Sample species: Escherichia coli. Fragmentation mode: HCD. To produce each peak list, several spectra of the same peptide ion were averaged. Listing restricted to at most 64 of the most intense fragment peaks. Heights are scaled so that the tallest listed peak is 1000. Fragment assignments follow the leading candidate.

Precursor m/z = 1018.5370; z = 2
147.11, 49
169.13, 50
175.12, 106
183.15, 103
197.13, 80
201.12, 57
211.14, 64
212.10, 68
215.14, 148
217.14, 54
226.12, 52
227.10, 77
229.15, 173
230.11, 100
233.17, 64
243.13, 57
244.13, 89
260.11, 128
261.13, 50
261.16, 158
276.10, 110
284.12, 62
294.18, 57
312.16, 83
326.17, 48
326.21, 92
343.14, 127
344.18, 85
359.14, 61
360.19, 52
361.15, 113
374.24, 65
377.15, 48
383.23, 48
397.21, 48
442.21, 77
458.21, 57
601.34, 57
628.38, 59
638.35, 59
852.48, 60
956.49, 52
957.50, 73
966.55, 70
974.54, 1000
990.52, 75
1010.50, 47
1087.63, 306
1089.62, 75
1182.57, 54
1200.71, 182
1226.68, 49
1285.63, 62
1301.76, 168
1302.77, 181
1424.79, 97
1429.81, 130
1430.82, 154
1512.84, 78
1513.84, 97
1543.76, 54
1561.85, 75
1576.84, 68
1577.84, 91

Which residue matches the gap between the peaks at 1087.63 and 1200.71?
The peaks are 113.08 apart, matching leucine or isoleucine (L/I) with residue mass 113.08.

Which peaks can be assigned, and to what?
y1: 175.12
y5: 601.34
y8: 974.54
y9: 1087.63
y10: 1200.71
y11: 1301.76
y12: 1429.81
y13: 1576.84
b2: 260.11
b3: 361.15
y13-CH4SO: 1512.84
b3-H2O: 343.14
b4-H2O: 442.21
internal M[Oxidation]QT-H2O: 359.14
internal M[Oxidation]QT: 377.15
y11+i: 1302.77
y12+i: 1430.82
y13-CH4SO+i: 1513.84
y13+i: 1577.84

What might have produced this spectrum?
MQTVM[Oxidation]QTLLPYLNQALR (almost certain, 98%)

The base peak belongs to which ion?
m/z 974.54 represents y8, namely the last 8 residues (PYLNQALR), charge 1+.